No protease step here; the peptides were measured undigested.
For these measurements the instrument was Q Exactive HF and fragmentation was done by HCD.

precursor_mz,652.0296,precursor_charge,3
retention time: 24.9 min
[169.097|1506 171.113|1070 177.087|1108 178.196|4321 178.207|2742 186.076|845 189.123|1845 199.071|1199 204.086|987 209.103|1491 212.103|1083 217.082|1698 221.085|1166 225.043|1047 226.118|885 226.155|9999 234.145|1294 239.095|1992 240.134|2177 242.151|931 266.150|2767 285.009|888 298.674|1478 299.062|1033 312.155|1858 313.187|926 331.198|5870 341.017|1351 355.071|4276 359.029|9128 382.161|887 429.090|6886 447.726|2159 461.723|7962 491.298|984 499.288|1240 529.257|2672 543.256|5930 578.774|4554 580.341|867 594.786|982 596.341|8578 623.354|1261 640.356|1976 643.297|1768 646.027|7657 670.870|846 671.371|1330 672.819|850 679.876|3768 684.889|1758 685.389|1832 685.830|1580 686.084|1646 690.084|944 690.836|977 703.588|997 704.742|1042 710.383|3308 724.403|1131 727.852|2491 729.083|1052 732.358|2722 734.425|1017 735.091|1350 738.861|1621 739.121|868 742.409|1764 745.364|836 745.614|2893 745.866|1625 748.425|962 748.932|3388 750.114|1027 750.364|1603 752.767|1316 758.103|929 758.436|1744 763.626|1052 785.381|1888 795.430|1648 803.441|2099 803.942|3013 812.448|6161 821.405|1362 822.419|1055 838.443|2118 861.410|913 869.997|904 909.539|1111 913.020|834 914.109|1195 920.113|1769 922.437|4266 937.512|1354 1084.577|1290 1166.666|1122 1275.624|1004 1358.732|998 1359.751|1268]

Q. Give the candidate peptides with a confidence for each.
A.
1. ESIQKGVKFVQNPPAPKS (0.99)

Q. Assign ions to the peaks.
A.
y2: 234.145
y3: 331.198
y5: 499.288
y6: 596.341
y6^2+: 298.674
y7: 710.383
y8: 838.443
y9: 937.512
y10: 1084.577
y13^2+: 684.889
y14^2+: 748.932
y17^2+: 913.020
b2: 217.082
b7: 742.409
b12: 1358.732
b12^2+: 679.876
b15^2+: 812.448
y3-H2O: 313.187
b2-H2O: 199.071
b3-H2O: 312.155
b7-H2O: 724.403
b12-H2O^2+: 670.870
b15-H2O^2+: 803.441
p-H2O^3+: 646.027
internal PPA: 266.150
internal PPAPK: 491.298
b12-H2O^2+ iso1: 671.371
y13^2+ iso1: 685.389
b15-H2O^2+ iso1: 803.942

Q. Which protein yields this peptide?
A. Malate dehydrogenase (LOC112288564, A9S0Q4), residues 344 to 361.

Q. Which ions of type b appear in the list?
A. b2, b7, b12 and b15.